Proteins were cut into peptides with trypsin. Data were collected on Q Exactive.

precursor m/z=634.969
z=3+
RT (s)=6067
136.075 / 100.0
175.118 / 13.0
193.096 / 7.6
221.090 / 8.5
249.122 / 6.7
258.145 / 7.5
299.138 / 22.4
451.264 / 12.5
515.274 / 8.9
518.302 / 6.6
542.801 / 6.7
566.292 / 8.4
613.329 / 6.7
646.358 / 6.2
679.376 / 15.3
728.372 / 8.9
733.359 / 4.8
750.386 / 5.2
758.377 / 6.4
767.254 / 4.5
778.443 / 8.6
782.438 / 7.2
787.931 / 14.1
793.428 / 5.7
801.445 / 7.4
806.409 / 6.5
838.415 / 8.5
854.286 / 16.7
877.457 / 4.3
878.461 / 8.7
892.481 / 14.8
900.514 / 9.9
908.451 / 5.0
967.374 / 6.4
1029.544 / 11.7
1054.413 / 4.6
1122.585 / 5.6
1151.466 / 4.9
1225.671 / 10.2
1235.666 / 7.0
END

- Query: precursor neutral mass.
  1901.885 Da, calculated as (m/z − 1.00728) × 3.

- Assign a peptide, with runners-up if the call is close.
  YGYM[Oxidation]M[Oxidation]PVHNVIDIYR (99%)

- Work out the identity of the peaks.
  Imm-Y 136.075 | y1 175.118 | a2 193.096 | b2 221.090 | y3 451.264 | y8²⁺ 515.274 | y4 566.292 | y10²⁺ 613.329 | y5 679.376 | y6 778.443 | y7 892.481 | y8 1029.544 | y10 1225.671